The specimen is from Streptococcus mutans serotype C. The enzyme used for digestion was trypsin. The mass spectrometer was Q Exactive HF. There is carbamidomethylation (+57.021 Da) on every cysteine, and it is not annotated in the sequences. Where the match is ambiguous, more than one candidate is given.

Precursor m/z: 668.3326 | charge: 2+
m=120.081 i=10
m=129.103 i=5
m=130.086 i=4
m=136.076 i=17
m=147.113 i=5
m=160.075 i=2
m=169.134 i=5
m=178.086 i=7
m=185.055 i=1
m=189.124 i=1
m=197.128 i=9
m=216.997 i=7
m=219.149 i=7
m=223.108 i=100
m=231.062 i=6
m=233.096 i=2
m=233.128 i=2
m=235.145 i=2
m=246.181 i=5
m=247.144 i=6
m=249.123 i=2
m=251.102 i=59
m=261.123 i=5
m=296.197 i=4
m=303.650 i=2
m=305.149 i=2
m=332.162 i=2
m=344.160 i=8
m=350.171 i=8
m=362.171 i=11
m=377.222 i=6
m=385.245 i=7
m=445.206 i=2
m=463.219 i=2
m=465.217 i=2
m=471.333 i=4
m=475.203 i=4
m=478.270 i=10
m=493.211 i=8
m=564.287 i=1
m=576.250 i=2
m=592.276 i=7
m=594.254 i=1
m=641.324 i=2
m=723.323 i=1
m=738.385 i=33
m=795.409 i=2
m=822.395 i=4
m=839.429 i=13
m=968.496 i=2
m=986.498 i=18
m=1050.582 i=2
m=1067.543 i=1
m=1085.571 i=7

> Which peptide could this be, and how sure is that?
SYVFTPYTMVK
Conf.: highly likely, 90%

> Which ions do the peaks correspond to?
120.081 F immonium, 129.103 y1-H2O, 130.086 y1-NH3, 136.076 Y immonium, 147.113 y1, 219.149 int VF-CO, 223.108 a2, 233.096 int TM, 233.128 int PY-CO, 246.181 y2, 247.144 int VF, 249.123 int FT, 251.102 b2, 261.123 int PY, 332.162 b3-H2O, 344.160 int TPY-H2O, 350.171 b3, 362.171 int TPY, 377.222 y3, 463.219 int TPYT, 478.270 y4, 493.211 int PYTM, 592.276 int PYTMV, 738.385 y6, 839.429 y7, 968.496 y8-H2O, 986.498 y8, 1085.571 y9

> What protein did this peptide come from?
Peptide chain release factor 2 (prfB, A0AAX1K595), residues 322 to 332.